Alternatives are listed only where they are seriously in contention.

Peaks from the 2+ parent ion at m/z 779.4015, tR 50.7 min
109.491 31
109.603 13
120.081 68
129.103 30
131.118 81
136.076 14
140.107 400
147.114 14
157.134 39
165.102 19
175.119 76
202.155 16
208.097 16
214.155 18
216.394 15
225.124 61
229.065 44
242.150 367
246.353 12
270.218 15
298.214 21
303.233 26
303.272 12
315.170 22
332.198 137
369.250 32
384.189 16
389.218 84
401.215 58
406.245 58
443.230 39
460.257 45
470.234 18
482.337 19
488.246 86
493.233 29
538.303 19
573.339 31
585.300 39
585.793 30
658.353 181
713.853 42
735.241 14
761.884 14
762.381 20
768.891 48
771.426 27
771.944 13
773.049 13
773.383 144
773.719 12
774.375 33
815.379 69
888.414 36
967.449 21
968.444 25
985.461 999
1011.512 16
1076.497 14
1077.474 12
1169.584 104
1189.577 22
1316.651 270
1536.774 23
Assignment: IQFK[+56.0262]PDDGISPER 90%
PTMs: propionylation on K4; Elemental formula: C69H108N18O23; Error: +3.2 ppm; Explained intensity: 68%; Precursor neutral mass: 1556.788 Da; Order not fixed by the main ion series: I1-Q2, G8-I9, P11-E12
Assigned peaks: 175.119 [y1] | 401.215 [y3] | 488.246 [y4] | 658.353 [y6] | 773.383 [y7] | 888.414 [y8] | 985.461 [y9] | 493.233 [y9 2+] | 1169.584 [y10] | 585.300 [y10 2+] | 1316.651 [y11] | 242.150 [b2] | 389.218 [b3] | 573.339 [b4] | 384.189 [y3-NH3] | 470.234 [y4-H2O] | 967.449 [y9-H2O] | 968.444 [y9-NH3] | 713.853 [y12-H2O 2+] | 225.124 [b2-NH3] | 214.155 [a2] | 332.198 [FK[+56.0262] internal] | 460.257 [QFK[+56.0262] internal] | 120.081 [F immonium]

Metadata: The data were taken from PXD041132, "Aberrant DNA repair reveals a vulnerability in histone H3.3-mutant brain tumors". The biological source of the sample is Homo sapiens. Sample details: strain: U2OS; material: cells (histone gel bands from total extract). The sample was digested using trypsin. For these measurements the instrument was Q Exactive HF and fragmentation was done by HCD.